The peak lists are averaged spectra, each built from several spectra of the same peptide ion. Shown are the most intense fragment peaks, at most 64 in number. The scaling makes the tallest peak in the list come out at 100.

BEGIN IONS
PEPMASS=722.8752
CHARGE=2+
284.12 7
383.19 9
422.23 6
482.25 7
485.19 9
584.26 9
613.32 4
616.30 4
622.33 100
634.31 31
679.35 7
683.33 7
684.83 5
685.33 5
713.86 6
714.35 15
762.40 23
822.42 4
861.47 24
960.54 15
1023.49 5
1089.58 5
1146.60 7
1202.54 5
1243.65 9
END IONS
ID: SNPGEVVKPDQFK
Posterior probability: 0.99
Close rivals: none
Modifications: none; Cleavages seen: 9 of 12
Peak annotations:
422.23 y3
634.31 y5
762.40 y6
861.47 y7
960.54 y8
1089.58 y9
1146.60 y10
1243.65 y11
622.33 y11^2+
679.35 y12^2+
485.19 b5
584.26 b6
683.33 b7
1023.49 b10
616.30 y5-H2O
613.32 y11-H2O^2+
713.86 precursor-H2O^2+
714.35 precursor-NH3^2+
284.12 int PGE
383.19 int PGEV
482.25 int PGEVV

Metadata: This one is from Zea mays. Tandem mass spectra were obtained by CID.